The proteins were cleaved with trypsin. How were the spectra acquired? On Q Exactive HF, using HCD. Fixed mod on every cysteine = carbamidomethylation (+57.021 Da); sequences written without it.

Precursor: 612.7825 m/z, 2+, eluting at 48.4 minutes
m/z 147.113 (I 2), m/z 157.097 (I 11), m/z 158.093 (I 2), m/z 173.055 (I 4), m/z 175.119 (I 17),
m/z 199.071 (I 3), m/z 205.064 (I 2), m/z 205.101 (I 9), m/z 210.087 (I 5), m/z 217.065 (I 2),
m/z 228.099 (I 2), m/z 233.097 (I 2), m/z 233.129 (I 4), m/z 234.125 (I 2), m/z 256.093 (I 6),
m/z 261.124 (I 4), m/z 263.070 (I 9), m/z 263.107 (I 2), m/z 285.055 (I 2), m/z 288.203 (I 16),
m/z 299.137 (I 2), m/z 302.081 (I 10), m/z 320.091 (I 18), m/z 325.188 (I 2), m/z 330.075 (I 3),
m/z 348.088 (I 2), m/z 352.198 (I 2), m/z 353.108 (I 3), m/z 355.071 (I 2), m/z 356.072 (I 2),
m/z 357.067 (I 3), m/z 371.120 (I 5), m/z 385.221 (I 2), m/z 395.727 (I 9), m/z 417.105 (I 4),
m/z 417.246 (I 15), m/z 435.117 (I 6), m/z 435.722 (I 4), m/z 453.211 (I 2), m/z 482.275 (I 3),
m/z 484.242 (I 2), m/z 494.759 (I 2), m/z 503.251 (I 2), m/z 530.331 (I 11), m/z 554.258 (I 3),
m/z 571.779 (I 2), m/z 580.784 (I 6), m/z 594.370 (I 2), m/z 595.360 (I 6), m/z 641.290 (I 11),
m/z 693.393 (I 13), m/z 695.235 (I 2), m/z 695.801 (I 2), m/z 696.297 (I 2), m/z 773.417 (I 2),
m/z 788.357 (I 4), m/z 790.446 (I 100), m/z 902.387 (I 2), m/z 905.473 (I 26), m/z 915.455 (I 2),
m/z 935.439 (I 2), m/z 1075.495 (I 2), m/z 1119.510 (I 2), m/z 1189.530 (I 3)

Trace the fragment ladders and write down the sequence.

Precursor record: m/z 612.7825 | charge 2+ | neutral mass 1223.550 Da.

Reading the y ions from the C-terminus, with water plus a proton (19.018) as the start:
y1 175.119: +156.101 = R
y2 288.203: +113.084 = L/I
y3 417.246: +129.043 = E
y4 530.331: +113.085 = L/I
y5 693.393: +163.062 = Y
y6 790.446: +97.053 = P
y7 905.473: +115.027 = D
Last y ion to MH+: 319.08 = a stretch that the mass alone does not identify

b series | from N-terminus | start H+ (1.007):
b2 173.055: +172.048 = a gap consistent with D + G
b3 320.091: +147.036 = M(+15.99)
b4 435.117: +115.026 = D
b6 695.235: +260.118 = a gap consistent with L/I + M(+15.99), or P + Y

Combined: {172.048}M[+15.9949]DPYLELR. These steps give only the mass of each gap. Any L could be I.

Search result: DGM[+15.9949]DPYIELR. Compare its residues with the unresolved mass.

DG accounts for the 172.048 gap (calc. 172.048).
Peptide mass: 1223.549 Da (calculated).

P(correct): 99%
Fragment ions:
- y1, 175.119
- y2, 288.203
- y3, 417.246
- y4, 530.331
- y5, 693.393
- y6, 790.446
- y6^2+, 395.727
- y7, 905.473
- b2, 173.055
- b3, 320.091
- b4, 435.117
- b6, 695.235
- y1-17, 158.093
- y6-17, 773.417
- b3-64, 256.093
- b3-18, 302.081
- b4-64, 371.120
- b4-18, 417.105
- parent-64^2+, 580.784
- internal-GM[+15.9949], 205.064
- internal-PY-28, 233.129
- internal-PY, 261.124
- internal-M[+15.9949]D, 263.070
- internal-PYIE, 503.251